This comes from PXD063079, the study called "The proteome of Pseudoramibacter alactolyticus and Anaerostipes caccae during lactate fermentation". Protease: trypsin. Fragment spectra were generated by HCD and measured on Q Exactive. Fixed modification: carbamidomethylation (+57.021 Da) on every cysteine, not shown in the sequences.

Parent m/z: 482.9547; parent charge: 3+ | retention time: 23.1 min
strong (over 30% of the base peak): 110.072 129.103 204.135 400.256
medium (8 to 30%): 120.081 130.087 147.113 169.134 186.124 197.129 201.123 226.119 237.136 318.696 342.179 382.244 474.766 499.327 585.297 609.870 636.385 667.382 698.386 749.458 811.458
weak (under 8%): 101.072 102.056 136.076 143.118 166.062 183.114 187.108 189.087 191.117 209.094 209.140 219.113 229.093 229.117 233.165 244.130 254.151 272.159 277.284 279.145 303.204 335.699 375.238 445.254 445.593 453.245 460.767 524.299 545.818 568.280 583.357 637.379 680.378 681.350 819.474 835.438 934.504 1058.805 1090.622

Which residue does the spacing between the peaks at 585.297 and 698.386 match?
The spacing comes out at 113.089. That corresponds to leucine or isoleucine (L/I), residue mass 113.084.

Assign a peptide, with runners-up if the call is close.
LDKNNIIHVPVGK (0.99)

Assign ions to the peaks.
y1 (147.11) | y2 (204.14) | y3 (303.20) | y4 (400.26) | y5 (499.33) | y6 (636.39) | y6^2+ (318.70) | y7 (749.46) | y7^2+ (375.24) | y10 (1090.62) | y10^2+ (545.82) | y11^2+ (609.87) | y12^2+ (667.38) | b2 (229.12) | b5 (585.30) | b6 (698.39) | b7 (811.46) | b8^2+ (474.77) | b9^2+ (524.30) | y1-H2O (129.10) | y1-NH3 (130.09) | y2-H2O (186.12) | y2-NH3 (187.11) | y4-H2O (382.24) | b4-H2O (453.25) | b5-NH3 (568.28) | b6-H2O (680.38) | b6-NH3 (681.35) | a2 (201.12) | VP-CO internal (169.13) | VP internal (197.13) | HV-CO internal (209.14) | NN internal (229.09) | HV internal (237.14) | DK internal (244.13) | PVG internal (254.15) | NNI internal (342.18) | immonium H (110.07)